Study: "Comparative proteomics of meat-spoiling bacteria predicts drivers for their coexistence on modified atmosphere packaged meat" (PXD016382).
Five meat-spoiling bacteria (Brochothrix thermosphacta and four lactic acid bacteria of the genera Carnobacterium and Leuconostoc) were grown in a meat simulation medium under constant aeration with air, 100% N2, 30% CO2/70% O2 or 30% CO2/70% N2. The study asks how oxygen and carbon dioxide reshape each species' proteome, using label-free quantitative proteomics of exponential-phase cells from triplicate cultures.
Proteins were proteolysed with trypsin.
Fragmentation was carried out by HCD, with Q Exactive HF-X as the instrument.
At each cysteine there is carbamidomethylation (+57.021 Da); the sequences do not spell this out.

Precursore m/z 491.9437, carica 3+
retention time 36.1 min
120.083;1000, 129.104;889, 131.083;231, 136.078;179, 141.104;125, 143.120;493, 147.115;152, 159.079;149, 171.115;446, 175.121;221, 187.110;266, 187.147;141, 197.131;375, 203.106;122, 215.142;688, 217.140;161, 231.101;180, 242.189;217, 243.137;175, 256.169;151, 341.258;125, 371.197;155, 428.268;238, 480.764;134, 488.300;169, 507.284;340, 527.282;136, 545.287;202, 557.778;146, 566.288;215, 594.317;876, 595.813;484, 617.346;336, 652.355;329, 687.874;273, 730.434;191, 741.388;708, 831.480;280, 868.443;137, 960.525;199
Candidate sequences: {"VALTEETIEANKR": "very high"}
Modified residues: none; Molecular formula: C62H108N18O23; Error: +17.5 ppm; Matched intensity: 31%; Source protein: Glucosamine-6-phosphate deaminase (nagB, A0AAW9K6A6); Residues: 146-158; Organism: Carnobacterium maltaromaticum; Measured neutral mass: 1472.809 Da; Residues the ladder does not order: A10-K12
What each peak is: 143.12 -> a2, 171.12 -> b2, 175.12 -> y1, 480.76 -> y8^2, 488.30 -> y4, 545.29 -> y9^2, 595.81 -> y10^2, 617.35 -> y5, 652.36 -> y11^2, 687.87 -> y12^2, 730.43 -> y6, 831.48 -> y7, 960.53 -> y8